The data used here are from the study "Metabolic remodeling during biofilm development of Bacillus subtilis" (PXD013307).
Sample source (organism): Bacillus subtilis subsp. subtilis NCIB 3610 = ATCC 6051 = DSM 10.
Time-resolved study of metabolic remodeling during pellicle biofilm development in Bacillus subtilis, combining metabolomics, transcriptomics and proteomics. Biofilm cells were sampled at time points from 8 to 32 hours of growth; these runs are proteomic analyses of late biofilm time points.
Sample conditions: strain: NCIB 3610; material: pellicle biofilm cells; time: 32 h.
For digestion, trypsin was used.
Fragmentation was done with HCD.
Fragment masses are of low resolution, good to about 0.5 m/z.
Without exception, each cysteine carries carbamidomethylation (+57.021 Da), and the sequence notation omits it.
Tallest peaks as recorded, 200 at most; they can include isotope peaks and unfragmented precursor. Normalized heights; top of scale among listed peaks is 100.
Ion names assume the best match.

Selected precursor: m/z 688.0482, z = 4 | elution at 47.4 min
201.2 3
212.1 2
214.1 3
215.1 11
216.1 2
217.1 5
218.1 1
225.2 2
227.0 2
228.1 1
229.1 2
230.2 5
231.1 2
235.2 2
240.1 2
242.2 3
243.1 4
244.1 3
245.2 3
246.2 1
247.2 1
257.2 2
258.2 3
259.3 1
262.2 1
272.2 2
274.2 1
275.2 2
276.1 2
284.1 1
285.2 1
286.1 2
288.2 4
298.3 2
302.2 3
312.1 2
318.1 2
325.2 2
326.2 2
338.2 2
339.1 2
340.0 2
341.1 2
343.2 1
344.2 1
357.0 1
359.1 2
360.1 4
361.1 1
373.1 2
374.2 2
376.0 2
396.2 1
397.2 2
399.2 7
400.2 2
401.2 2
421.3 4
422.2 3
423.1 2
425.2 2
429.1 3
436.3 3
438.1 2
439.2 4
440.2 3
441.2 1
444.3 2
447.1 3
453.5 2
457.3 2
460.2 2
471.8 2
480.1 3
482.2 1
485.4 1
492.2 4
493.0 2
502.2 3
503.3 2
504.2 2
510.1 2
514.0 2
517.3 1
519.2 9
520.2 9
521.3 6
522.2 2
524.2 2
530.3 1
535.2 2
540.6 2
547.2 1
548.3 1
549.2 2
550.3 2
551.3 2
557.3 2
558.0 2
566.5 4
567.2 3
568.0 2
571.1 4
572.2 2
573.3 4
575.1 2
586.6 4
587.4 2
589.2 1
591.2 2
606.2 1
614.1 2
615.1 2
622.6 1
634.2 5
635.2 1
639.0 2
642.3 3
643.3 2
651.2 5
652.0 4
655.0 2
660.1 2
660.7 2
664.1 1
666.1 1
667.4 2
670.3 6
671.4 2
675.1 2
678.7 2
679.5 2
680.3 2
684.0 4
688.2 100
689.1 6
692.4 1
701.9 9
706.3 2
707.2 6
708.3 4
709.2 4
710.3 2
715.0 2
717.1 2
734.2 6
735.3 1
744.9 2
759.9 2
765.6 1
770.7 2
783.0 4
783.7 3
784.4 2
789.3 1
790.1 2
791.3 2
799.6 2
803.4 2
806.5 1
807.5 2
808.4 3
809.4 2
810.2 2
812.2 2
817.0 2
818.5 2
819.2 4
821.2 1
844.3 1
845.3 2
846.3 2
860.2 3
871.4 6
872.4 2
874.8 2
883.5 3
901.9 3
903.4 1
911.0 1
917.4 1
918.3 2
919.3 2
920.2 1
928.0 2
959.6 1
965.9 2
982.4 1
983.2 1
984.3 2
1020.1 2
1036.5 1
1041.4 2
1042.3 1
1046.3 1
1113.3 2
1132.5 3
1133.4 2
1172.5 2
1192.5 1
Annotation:
312.1	y2
571.1	y5
734.2	y6
871.4	y7
1041.4	y9
1172.5	y10
651.2	y11 2+
701.9	y12 2+
819.2	y14 2+
215.1	b2
302.2	b3
1113.3	b9
284.1	b3-H2O
274.2	a3
735.3	y6 isotope
872.4	y7 isotope
1042.3	y9 isotope
Plausible peptides:
1. TLSPFDCYEAYTEMGIHYGDSHR [0.99]
Mods: only the fixed ones; Formula: C120H169N31O40S2; Calculated mass: 2748.1585 Da; Share of listed intensity explained: 11%; Bond coverage: 11 of 22; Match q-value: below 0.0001; Taxon: Bacillus subtilis